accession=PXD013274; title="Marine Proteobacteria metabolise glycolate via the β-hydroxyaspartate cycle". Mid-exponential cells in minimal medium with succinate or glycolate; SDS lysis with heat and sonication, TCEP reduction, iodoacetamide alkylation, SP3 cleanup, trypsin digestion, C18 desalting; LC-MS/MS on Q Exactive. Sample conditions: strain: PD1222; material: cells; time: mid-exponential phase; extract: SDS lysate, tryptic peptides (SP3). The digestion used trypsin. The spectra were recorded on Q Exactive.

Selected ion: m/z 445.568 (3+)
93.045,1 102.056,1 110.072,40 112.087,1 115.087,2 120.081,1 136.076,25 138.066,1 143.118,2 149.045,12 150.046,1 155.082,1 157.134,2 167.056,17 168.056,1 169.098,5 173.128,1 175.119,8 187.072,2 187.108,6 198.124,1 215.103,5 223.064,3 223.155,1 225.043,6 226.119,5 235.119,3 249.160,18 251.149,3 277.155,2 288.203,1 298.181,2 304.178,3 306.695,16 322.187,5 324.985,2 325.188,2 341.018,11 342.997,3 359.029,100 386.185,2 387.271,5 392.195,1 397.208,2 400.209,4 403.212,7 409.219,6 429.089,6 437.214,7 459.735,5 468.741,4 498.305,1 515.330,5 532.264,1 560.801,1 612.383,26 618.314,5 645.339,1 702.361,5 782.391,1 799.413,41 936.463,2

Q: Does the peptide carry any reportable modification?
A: No, nothing to report.

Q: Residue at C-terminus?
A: Arginine, R.

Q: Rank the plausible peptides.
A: VDALHPGLEPMR
Conf.: 0.99

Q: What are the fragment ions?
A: 799.41 is y7, 110.07 is imm(H), 175.12 is y1, 403.21 is y3, 437.21 is int(DALH), 187.11 is a2, 322.19 is int(ALH), 215.10 is b2, 702.36 is y6, 618.31 is y11^2+, 459.74 is y8-H2O^2+, 468.74 is y8^2+, 400.21 is y7^2+, 386.19 is y3-NH3, 397.21 is int(PGLE), 560.80 is y10^2+, 112.09 is imm(R-NH3), 782.39 is y7-NH3, 102.06 is imm(E), 645.34 is y5